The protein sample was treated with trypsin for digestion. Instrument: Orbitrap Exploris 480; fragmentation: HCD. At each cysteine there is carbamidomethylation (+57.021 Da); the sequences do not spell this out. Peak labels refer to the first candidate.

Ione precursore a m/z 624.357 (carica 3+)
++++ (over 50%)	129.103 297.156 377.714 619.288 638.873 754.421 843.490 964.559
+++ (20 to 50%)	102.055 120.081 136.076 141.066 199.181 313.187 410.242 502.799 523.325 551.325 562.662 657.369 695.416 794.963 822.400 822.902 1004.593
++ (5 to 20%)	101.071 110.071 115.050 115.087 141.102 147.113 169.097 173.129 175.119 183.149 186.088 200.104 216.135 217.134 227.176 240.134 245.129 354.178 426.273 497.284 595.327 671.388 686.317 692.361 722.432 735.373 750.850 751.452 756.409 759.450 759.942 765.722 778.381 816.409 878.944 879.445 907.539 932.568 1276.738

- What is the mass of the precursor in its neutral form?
  Mass (neutral) 1870.049 Da, computed as (m/z − 1.00728) × 3.

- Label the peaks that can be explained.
  y1 +R = 175.119 | y6 = 657.369 | y7 +P = 754.421 | y7++ = 377.714 | y9 +PL = 964.559 | y12 +PSK = 1276.738 | y12++ = 638.873 | y13++ +L = 695.416 | y14++ +Q = 759.450 | y15++ +A = 794.963 | y16++ +P = 843.490 | y16+++ = 562.662 | b2 +GG = 115.050 | b3 +A = 186.088 | b5 +PA = 354.178 | b7 +QL = 595.327 | int. APA = 240.134 | int. PAQ = 297.156 | int. AQL = 313.187 | int. PAQL = 410.242 | int. LPSK = 426.273 | int. PSKPL = 523.325 | immonium Q = 101.071

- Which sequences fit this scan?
  GGAPAQLPSKPLPPSQAVR
Reliability: very high, 99%